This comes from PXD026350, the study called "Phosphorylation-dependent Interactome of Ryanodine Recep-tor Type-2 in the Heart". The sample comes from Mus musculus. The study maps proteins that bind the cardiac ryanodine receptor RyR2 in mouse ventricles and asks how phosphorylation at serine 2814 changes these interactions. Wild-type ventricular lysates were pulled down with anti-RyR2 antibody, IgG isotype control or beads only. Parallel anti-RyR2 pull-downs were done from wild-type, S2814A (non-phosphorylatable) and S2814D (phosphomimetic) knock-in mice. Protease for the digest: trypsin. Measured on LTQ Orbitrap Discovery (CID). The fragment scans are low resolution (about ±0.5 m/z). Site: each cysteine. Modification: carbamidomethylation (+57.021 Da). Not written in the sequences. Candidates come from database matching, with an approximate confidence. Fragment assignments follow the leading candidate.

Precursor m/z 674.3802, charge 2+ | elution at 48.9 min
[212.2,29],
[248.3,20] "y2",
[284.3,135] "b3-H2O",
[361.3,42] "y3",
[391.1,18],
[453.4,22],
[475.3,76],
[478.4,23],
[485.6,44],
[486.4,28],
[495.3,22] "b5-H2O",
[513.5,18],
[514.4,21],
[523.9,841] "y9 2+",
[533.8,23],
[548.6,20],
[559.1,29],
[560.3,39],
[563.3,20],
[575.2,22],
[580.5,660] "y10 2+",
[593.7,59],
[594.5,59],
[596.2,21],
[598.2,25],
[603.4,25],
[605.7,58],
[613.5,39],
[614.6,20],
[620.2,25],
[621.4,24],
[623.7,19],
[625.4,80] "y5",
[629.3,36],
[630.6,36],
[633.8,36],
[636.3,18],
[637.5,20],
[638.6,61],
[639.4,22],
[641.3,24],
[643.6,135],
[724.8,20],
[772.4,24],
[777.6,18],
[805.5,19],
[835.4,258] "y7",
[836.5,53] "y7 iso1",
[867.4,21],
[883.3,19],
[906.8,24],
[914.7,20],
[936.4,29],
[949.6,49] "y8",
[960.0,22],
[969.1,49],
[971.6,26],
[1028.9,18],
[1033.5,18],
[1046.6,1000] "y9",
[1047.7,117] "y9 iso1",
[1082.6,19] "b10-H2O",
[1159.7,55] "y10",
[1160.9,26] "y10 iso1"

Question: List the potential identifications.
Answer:
1. TSLPNPITYLTK, 0.99

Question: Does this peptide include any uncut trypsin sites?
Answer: It has none.